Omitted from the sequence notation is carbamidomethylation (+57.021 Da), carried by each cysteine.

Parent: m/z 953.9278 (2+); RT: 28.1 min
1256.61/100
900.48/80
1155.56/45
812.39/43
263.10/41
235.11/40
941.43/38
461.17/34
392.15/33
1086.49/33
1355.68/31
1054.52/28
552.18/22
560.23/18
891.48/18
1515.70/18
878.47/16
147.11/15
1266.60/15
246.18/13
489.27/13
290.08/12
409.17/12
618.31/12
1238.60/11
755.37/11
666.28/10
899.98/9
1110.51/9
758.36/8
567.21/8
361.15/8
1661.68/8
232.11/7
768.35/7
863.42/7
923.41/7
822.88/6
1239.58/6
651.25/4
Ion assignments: y1 +K = 147.11, y2 +V = 246.18, y4 +NE = 489.27, y5 +E = 618.31, y6 +H = 755.37, y7 +G = 812.39, y8 +E = 941.43, y9 +L = 1054.52, y10 +T = 1155.56, y11 +T = 1256.61, y12 +V = 1355.68, y13 +C = 1515.70, y13++ = 758.36, y14++ +E = 822.88, b2 +DF = 263.10, b3 +E = 392.15, b4 +C = 552.18, b5 +V = 651.25, b14 = 1661.68, y8-H2O = 923.41, y11-H2O = 1238.60, y11-NH3 = 1239.58, a2 = 235.11, internal EC = 290.08, internal CVT = 361.15
Top hit: DFECVTTLEGHENEVK 0.99
Formula: C80H123N21O31S | Calculated monoisotopic mass: 1905.8415 Da | Bonds covered: 13 of 15 | Source protein: Probable cytosolic iron-sulfur protein assembly protein CIAO1 (CIAO1, O76071) | Protein positions: 94-109 | Protein's organism: Homo sapiens

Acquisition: Organism(s): Homo sapiens. Conditions of this sample: run type: fraction series; strain: Hep3B; material: cells; health: hepatocellular carcinoma; method: Q Exactive, data-dependent LC-MS/MS; fraction: fraction 18. MS/MS fragmentation: HCD.